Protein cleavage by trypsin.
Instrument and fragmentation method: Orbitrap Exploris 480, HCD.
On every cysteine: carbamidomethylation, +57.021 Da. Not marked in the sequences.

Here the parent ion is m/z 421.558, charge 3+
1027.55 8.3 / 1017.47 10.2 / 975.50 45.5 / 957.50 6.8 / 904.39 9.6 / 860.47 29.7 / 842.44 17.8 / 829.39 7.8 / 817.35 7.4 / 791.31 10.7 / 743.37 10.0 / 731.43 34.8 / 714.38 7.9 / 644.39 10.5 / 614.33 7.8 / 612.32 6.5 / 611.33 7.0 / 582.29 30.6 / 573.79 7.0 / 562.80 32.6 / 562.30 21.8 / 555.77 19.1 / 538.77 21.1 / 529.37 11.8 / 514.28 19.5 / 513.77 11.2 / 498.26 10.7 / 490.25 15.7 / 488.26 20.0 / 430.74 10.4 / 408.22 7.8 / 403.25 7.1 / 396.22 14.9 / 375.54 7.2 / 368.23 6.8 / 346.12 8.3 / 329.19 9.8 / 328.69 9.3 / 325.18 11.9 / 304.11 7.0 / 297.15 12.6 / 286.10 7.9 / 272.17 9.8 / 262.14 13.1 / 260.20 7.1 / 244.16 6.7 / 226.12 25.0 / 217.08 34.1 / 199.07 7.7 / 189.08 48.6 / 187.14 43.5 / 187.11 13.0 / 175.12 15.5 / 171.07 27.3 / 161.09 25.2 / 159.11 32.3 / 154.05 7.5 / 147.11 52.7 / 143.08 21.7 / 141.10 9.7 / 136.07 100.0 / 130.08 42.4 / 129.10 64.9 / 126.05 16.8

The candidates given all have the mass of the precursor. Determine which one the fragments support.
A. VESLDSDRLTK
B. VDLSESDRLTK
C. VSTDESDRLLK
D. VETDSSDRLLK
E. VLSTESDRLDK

C, VSTDESDRLLK. Counting the matched b and y ions gives 2 for A, 2 for B, 12 for C, 6 for D and 3 for E.

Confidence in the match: high, 99%
Marked peaks:
y1-H2O: 129.10
y1-NH3: 130.08
y1: 147.11
a2: 159.11
b2: 187.11
y3++: 187.14
y2: 260.20
internal STD-H2O: 286.10
internal STD: 304.11
internal TDE: 346.12
y7++: 430.74
y8++: 488.26
y4: 529.37
y9++: 538.77
y10++: 582.29
y5: 644.39
y6: 731.43
y7: 860.47
y8: 975.50